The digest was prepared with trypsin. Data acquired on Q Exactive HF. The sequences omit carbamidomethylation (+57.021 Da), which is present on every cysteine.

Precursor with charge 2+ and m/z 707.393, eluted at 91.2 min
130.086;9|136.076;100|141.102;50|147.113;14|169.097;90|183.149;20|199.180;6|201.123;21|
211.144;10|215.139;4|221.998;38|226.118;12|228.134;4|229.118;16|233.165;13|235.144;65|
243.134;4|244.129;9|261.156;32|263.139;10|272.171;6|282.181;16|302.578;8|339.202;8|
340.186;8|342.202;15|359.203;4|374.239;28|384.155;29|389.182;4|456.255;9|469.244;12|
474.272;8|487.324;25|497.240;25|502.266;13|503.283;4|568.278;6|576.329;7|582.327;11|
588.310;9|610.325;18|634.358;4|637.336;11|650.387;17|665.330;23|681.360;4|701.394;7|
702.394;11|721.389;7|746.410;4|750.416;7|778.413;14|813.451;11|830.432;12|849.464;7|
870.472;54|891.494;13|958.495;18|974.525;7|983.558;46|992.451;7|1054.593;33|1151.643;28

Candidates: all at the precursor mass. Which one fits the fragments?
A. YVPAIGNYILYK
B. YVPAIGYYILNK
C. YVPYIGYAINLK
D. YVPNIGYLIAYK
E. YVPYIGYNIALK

Best fit: B
The matched b and y ions number 8 for A, 12 for B, 7 for C, 5 for D and 5 for E.

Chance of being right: 99%
Peaks accounted for: 147.113 [y1], 261.156 [y2], 374.239 [y3], 487.324 [y4], 650.387 [y5], 813.451 [y6], 870.472 [y7], 983.558 [y8], 1054.593 [y9], 1151.643 [y10], 576.329 [y10++], 263.139 [b2], 130.086 [y1-NH3], 244.129 [y2-NH3], 235.144 [a2], 141.102 [int(PA-CO)], 169.097 [int(PA)], 228.134 [int(LN)], 282.181 [int(PAI)], 339.202 [int(PAIG)], 384.155 [int(GYY)], 497.240 [int(IGYY)], 502.266 [int(PAIGY)], 665.330 [int(PAIGYY)], 136.076 [imm Y]